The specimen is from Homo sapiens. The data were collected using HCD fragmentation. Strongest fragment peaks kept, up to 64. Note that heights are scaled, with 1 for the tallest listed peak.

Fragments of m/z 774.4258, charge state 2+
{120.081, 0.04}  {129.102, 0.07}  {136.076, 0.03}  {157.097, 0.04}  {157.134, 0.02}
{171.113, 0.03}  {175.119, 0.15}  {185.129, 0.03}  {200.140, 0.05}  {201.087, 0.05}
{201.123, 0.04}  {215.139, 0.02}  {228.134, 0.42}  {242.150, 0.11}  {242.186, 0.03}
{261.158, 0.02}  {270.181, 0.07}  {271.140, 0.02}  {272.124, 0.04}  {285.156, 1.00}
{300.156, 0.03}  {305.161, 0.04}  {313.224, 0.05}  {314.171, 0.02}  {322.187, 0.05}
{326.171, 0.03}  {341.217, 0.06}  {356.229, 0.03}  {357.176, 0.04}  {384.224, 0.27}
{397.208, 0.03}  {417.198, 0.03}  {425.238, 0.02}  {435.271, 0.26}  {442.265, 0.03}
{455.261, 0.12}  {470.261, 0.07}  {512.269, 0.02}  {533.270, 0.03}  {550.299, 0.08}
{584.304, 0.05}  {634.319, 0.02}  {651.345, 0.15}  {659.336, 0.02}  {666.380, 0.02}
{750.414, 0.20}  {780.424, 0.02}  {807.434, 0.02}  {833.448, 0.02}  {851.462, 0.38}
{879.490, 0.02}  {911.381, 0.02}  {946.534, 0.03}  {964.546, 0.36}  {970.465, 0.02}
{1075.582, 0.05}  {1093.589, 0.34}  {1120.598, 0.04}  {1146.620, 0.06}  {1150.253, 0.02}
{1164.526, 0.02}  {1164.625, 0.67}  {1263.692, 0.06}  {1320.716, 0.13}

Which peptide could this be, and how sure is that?
(carb)-ALGVAELTVTDLFR
How sure: very high, 99%

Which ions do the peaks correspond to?
120.08 [imm(F)] | 129.10 [int GV-CO] | 157.10 [int GV] | 171.11 [int LG] | 175.12 [y1] | 200.14 [a2] | 201.09 [int AE] | 201.12 [int TV] | 215.14 [int LT] | 228.13 [b2] | 261.16 [int LF] | 270.18 [int LGV] | 285.16 [b3] | 300.16 [int VAE] | 305.16 [y2-NH3] | 314.17 [int AEL] | 322.19 [y2] | 341.22 [int LGVA] | 356.23 [a4] | 357.18 [int GVAE] | 384.22 [b4] | 417.20 [int TVTD] | 435.27 [y3] | 455.26 [b5] | 533.27 [y4-NH3] | 550.30 [y4] | 584.30 [b6] | 634.32 [y5-NH3] | 651.35 [y5] | 750.41 [y6] | 780.42 [b8-H2O] | 833.45 [y7-H2O] | 851.46 [y7] | 879.49 [b9-H2O] | 946.53 [y8-H2O] | 964.55 [y8] | 1075.58 [y9-H2O] | 1093.59 [y9] | 1146.62 [y10-H2O] | 1164.63 [y10] | 1263.69 [y11] | 1320.72 [y12]

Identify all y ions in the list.
y1, y2, y3, y4, y5, y6, y7, y8, y9, y10, y11 and y12.

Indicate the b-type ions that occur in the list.
b2, b3, b4, b5 and b6.

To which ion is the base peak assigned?
At m/z 285.156 the ion is b3, which denotes the first 3 residues (ALG), charge 1+.

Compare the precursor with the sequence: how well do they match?
The mass error is +1.0 ppm, as the calculated m/z is 774.4250.